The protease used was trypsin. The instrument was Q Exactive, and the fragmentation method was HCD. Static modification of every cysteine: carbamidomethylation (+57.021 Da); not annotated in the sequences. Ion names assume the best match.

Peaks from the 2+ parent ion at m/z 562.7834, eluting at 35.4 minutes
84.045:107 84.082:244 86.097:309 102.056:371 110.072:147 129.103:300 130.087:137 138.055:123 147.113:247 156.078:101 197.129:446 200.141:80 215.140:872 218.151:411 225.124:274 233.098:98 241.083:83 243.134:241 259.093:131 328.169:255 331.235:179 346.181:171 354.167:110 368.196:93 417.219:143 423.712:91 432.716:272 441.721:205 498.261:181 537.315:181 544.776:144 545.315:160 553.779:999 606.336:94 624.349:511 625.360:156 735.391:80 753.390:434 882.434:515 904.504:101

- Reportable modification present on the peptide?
  None to report.

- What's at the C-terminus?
  Lysine, written K.

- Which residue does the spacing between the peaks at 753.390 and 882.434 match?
  Spacing 129.044 -> glutamate (E), residue mass 129.043.

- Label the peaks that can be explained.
  147.11	y_1
537.32	y_4
624.35	y_5
753.39	y_6
882.43	y_7
441.72	y_7^2
498.26	y_8^2
243.13	b_2
129.10	y_1-H2O
130.09	y_1-NH3
606.34	y_5-H2O
368.20	y_6-H2O^2
432.72	y_7-H2O^2
225.12	b_2-H2O
354.17	b_3-H2O
102.06	a_1
215.14	a_2
553.78	parent-H2O^2
241.08	int. EE-H2O
259.09	int. EE
84.05	Imm-E-H2O
84.08	Imm-K-NH3
86.10	Imm-L/I

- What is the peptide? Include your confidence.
    ELEESSFRK, probability 99%

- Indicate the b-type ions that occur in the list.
  b2.